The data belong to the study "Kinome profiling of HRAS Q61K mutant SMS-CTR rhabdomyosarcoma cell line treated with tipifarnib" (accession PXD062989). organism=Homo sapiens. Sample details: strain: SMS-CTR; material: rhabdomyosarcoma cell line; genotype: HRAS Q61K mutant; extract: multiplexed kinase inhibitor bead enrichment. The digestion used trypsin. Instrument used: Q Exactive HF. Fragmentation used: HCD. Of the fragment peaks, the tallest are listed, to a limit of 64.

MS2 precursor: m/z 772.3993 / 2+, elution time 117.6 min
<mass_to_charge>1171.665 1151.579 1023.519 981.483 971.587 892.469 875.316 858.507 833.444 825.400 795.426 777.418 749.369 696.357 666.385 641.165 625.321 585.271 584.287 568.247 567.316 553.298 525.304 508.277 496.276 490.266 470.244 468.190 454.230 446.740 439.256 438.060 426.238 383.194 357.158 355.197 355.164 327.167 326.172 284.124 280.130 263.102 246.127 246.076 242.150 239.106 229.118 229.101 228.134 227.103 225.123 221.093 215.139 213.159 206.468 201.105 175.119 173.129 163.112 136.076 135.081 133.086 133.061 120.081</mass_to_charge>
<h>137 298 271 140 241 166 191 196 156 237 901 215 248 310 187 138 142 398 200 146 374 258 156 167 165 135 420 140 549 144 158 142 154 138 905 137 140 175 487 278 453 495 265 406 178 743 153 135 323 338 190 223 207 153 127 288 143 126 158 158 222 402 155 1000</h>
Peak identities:
  280.130 y2
  749.369 y6
  228.134 b3
  454.230 b5
  553.298 b6
  666.385 b7
  795.426 b8
  1023.519 b10
  1151.579 b11
  263.102 y2-NH3
  777.418 b8-H2O
  426.238 a5
  525.304 a6
  284.124 internal GPE
  326.172 internal PEV
  355.164 internal AGPE
  357.158 internal PMQ
  383.194 internal GPEV
  439.256 internal PEVL
  470.244 internal PMQL
  584.287 internal PMQLN
  120.081 F immonium
Suggested sequence: VAGPEVLEPMQLNF 90%
Modifications: none
Molecular formula: C70H110N16O21S
Calculated monoisotopic mass: 1542.7752 Da
Bonds covered: 8 of 13
Protein match: Serine/threonine-protein kinase Nek9 (NEK9, Q8TD19)
Protein positions: 463-476
Species: Homo sapiens
Cleavage: one end was not made by the enzyme